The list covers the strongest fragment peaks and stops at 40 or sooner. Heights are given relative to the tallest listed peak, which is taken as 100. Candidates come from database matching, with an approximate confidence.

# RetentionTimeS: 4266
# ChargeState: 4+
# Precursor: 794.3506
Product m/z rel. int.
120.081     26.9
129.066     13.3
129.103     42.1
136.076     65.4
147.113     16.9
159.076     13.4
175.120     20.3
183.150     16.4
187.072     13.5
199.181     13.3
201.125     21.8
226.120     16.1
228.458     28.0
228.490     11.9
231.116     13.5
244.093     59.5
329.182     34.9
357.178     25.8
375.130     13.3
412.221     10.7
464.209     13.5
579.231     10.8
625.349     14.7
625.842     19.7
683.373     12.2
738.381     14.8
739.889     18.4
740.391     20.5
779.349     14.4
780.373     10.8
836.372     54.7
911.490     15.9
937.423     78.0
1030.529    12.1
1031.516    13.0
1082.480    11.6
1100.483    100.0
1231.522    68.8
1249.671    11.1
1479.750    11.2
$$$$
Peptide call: (-17.03)-QFDNYGEEFTM(+15.99)HDTIGCYLDIDKGHVK
Assignment confidence: 60%
Peak labels:
147.113 → y_1
683.373 → y_6
911.490 → y_8
129.103 → y_1-H2O
231.116 → a_2
120.081 → immonium F
136.076 → immonium Y

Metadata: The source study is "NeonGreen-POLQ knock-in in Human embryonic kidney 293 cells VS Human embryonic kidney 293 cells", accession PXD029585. This sample is of Homo sapiens origin. Conditions of this sample: strain: HEK-293T; material: nuclear extract; extract: mNeonGreen-Trap immunoprecipitation. For digestion, trypsin was used. Fragment spectra were generated by HCD and measured on Orbitrap Exploris 480.